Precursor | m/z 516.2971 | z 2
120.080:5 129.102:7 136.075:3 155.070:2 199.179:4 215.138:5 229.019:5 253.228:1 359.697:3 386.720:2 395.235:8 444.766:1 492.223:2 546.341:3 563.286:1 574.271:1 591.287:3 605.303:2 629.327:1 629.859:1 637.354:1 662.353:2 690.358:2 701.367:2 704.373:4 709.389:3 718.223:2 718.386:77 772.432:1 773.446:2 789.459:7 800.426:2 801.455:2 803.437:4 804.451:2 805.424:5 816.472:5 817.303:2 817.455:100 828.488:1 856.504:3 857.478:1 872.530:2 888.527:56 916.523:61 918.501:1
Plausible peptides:
1. LLYRGDVVP (confident, 99%)
PTMs: none
Chemical formula: C48H78N12O13
Precursor mass error: -1.4 ppm
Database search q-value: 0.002
Precursor neutral mass: 1030.580 Da
Order taken from the database: Y3-R4, G5-D6
Fragment annotation:
  136.075 imm(Y)
  199.179 a2
  215.138 y2
  359.697 b6²⁺
  492.223 YRGD internal
  546.341 b4
  718.386 b6
  789.459 a7
  800.426 b7-NH3
  805.424 y7
  817.455 b7
  888.527 a8
  916.523 b8
  918.501 y8

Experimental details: Biological source: Homo sapiens. Sample details: material: frontal cortex; clinical group: Alzheimer's disease. The sample was digested using Lys-N. Instrument and fragmentation method: Orbitrap Eclipse, HCD.